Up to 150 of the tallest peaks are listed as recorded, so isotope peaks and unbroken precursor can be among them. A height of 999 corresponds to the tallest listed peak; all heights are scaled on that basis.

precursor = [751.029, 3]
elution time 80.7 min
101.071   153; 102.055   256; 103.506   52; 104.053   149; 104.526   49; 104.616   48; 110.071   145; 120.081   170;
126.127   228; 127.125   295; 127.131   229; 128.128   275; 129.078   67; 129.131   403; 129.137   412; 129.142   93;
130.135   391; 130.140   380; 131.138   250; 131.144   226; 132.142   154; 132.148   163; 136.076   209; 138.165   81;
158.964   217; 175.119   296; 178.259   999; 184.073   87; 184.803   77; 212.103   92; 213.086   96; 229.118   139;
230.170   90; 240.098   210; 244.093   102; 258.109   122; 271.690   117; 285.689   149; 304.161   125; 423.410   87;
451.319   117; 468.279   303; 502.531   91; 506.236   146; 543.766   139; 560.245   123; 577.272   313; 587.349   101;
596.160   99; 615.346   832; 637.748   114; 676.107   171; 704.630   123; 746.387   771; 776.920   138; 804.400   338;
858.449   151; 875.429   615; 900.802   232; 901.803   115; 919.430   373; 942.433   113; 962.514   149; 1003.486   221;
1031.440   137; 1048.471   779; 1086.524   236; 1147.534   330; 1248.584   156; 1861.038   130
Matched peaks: 175.119 [y(1)]; 304.161 [y(2)]; 506.236 [y(3)]; 577.272 [y(4)]; 804.400 [y(6)]; 919.430 [y(7)]; 1048.471 [y(8)]; 1147.534 [y(9)]; 1248.584 [y(10)]; 468.279 [b(1)]; 615.346 [b(2)]; 746.387 [b(3)]; 875.429 [b(4)]; 1003.486 [b(5)]; 560.245 [y(4)-NH3]; 1031.440 [y(8)-NH3]; 1086.524 [b(6)-H2O]; 587.349 [a(2)]; 229.118 [VE internal]; 240.098 [EQ-H2O internal]; 258.109 [EQ internal]; 101.071 [immonium Q]; 102.055 [immonium E]; 104.053 [immonium M]; 120.081 [immonium F]; 136.076 [immonium Y]; 126.127 [tag reporter]; 127.125 [tag reporter]; 127.131 [tag reporter]; 128.128 [tag reporter]; 129.131 [tag reporter]; 129.137 [tag reporter]; 129.142 [tag reporter]; 130.135 [tag reporter]; 130.140 [tag reporter]; 131.138 [tag reporter]; 131.144 [tag reporter]; 132.142 [tag reporter]; 132.148 [tag reporter]
Putative peptide: [+304.2071]-YFMEQTVEDNLAW[+15.9949]ER
Confidence: 90%
Mods: a TMTpro tag on the N-terminus and oxidation on W13; Elemental formula: C94[13C]7H148N22[15N]2O32S; Bond coverage: 13 of 14; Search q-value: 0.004; Taxon: Mus musculus; Residues the ladder does not order: N10-L11

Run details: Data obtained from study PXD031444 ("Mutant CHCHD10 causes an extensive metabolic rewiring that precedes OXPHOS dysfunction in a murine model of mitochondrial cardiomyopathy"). Material from Mus musculus was analysed. Conditions of this sample: material: heart. Enzymatic digestion was performed using trypsin. Instrument: Orbitrap Fusion Lumos, HCD.